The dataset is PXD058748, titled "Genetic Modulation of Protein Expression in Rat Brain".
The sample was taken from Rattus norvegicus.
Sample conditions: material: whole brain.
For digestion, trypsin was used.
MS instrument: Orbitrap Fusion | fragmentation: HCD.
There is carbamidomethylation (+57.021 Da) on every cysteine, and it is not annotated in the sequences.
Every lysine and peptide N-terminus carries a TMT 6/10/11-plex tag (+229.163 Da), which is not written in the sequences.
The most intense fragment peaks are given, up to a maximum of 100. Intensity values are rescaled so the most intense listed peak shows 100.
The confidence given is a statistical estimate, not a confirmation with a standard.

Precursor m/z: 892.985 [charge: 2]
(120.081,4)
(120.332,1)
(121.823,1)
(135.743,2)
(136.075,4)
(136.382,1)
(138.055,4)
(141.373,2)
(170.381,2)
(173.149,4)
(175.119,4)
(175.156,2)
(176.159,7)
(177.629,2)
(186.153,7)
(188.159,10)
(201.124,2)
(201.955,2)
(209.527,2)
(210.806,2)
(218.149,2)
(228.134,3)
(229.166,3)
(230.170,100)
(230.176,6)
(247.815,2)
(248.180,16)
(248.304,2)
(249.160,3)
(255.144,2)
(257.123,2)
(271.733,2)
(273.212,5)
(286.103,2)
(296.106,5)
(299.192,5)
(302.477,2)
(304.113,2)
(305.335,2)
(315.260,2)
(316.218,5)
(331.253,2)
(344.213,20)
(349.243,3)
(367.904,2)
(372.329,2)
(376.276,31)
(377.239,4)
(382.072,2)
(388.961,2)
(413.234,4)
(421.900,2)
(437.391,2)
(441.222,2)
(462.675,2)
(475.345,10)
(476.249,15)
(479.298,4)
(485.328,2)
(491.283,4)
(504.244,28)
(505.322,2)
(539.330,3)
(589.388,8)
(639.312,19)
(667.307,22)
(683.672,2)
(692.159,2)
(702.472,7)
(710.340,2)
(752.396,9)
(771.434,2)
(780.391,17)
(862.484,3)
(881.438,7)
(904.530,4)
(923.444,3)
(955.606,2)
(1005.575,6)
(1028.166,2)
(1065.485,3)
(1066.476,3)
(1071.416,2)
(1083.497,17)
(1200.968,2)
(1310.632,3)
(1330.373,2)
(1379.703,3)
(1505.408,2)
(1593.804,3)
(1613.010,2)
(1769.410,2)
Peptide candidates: {"NCYLTSDLNVK": "99%"}
Formula: C72[13C]8H131N17[15N]2O24S
Cleavages seen: 9 of 10
From protein: Serine/threonine-protein kinase LMTK2 (Lmtk2, D3ZBH5)
Observed mass: 1783.955 Da
Peak identities:
- 376.276: y1
- 475.345: y2
- 589.388: y3
- 702.472: y4
- 904.530: y6
- 1005.575: y7
- 344.213: b1
- 504.244: b2
- 667.307: b3
- 780.391: b4
- 881.438: b5
- 1083.497: b7
- 1310.632: b9
- 1065.485: b7-H2O
- 1066.476: b7-NH3
- 316.218: a1
- 476.249: a2
- 639.312: a3
- 752.396: a4
- 228.134: int. LN
- 286.103: int. TSD-H2O
- 304.113: int. TSD
- 136.075: Y immonium
- 230.170: intact tag